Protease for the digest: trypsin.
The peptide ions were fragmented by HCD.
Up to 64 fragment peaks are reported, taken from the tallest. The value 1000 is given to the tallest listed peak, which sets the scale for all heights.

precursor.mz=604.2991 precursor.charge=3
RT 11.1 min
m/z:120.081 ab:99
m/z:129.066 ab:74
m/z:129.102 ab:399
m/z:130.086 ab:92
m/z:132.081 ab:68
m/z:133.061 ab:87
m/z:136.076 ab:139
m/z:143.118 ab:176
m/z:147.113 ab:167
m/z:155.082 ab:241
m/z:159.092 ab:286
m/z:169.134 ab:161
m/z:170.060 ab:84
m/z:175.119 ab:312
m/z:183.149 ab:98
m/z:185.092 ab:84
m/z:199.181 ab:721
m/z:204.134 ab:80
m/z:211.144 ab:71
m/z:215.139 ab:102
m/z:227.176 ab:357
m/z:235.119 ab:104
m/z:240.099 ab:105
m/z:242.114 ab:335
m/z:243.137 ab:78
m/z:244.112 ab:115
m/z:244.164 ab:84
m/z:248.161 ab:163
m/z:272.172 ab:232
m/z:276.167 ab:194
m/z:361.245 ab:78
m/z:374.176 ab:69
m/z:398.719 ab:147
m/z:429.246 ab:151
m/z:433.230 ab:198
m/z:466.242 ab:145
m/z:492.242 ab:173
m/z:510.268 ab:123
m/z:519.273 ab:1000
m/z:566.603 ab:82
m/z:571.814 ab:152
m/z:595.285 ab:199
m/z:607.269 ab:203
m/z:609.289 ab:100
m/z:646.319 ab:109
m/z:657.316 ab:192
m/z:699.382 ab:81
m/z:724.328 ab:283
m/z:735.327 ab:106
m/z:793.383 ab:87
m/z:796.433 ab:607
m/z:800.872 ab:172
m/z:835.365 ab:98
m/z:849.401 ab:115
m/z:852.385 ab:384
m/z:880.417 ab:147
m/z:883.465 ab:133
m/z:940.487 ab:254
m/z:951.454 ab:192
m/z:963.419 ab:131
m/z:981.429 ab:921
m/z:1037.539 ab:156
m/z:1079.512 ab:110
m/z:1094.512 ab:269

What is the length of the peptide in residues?
Peptide length = 17 residues.

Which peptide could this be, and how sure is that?
LPSAEPHQASFSSAEPR (99%)

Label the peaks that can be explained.
120.081,immonium F
175.119,y1
183.149,a2
211.144,b2
272.172,y2
566.603,y16^3+
646.319,y6
657.316,y12^2+
793.383,y7
800.872,y15^2+
849.401,y16^2+
880.417,y8
951.454,y9
1079.512,y10
Another precursor seems to contribute: GLPGSPGNVGPAGK, 2+, precursor 604.33. Ions: y1 147.113, y2 204.134, y5 429.246, y8 699.382, y9 796.433, y10 883.465, y11 940.487, y12 1037.539